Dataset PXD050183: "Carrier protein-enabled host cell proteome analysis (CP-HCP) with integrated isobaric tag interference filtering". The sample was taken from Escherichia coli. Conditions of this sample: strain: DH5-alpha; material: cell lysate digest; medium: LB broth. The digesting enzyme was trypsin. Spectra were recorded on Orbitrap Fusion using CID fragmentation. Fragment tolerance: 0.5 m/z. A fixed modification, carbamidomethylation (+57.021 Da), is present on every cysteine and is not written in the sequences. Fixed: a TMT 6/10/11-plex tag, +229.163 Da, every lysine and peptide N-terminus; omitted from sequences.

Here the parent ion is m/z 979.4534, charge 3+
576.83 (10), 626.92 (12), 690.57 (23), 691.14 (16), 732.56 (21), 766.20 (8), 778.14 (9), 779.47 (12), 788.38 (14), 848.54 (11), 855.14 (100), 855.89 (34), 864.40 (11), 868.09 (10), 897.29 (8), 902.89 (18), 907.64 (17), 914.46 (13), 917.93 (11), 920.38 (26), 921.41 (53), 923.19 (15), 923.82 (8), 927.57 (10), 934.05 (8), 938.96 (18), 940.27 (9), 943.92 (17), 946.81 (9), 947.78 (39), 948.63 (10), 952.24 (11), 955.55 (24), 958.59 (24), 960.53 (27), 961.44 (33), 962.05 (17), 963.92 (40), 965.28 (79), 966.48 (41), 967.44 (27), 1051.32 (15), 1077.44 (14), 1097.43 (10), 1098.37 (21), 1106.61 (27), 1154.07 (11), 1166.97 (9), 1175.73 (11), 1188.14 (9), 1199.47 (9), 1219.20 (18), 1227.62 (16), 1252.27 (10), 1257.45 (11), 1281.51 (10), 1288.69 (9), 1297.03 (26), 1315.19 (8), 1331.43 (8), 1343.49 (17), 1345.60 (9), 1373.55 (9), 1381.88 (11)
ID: DPHGNIECVQTLDMMPENFSDTR isolated at M+1 - 20%; else DPHGNIECVQTLDMMPEN[Deamidated]FSDTR - 10%; else DPHGN[Deamidated]IECVQTLDMMPENFSDTR - 5%; else something unlisted - 65%
Observed mass: 2935.338 Da (M+1 peak)
Peak assignments (top candidate): 965.28 -> y8, 1227.62 -> y10, 576.83 -> b8^2, 690.57 -> b10^2, 855.14 -> b13^2, 920.38 -> b14^2